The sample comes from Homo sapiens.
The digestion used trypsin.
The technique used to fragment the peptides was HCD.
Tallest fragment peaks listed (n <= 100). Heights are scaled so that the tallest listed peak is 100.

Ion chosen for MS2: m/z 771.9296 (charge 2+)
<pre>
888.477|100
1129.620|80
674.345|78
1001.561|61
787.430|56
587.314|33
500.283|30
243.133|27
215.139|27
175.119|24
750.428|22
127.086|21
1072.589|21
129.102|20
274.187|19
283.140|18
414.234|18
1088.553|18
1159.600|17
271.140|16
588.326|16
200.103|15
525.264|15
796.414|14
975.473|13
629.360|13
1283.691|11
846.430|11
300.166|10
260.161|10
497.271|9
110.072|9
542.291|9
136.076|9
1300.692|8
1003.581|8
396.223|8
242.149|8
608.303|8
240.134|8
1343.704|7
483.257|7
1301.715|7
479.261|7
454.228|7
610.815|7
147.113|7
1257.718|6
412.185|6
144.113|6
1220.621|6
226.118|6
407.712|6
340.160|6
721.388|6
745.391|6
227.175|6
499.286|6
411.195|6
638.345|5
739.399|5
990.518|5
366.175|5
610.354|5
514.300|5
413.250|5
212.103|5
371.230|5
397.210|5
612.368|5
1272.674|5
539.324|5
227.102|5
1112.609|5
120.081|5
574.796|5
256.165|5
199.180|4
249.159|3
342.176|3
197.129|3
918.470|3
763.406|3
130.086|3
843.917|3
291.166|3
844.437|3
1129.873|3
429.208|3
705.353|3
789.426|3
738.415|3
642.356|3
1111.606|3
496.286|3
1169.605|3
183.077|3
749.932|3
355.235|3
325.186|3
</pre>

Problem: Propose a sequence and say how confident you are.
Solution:
#1 [+43.0058]-IEKGALTLSSPEVR	confident, 99%

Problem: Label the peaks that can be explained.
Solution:
y1 +R 175.119
y2 +V 274.187
y4 +PE 500.283
y5 +S 587.314
y6 +S 674.345
y7 +L 787.430
y8 +T 888.477
y9 +L 1001.561
y10 +A 1072.589
y11 +G 1129.620
y12 +K 1257.718
y12++ 629.360
b3 +[+43.0058]-IEK 414.234
b5 +GA 542.291
y4-NH3 483.257
y11-H2O 1111.606
b3-H2O 396.223
b3-NH3 397.210
b4-NH3 454.228
b5-NH3 525.264
b6-NH3 638.345
b7-H2O 738.415
b7-NH3 739.399
a1 129.102
a5 514.300
precursor-NH3++ 763.406
int. LT-H2O 197.129
int. LT 215.139
int. PE 227.102
int. GAL 242.149

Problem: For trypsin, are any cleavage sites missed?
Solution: The count is 1, after K3.

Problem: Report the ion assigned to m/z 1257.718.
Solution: m/z 1257.718, ion y12, the last 12 residues (KGALTLSSPEVR), charge 1+.

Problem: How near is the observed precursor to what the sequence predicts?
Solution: theoretical_mz=771.9279; error=+2.2 ppm.

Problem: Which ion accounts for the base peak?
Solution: The peak at m/z 888.477 is assigned to y8, which represents the last 8 residues (TLSSPEVR), charge 1+.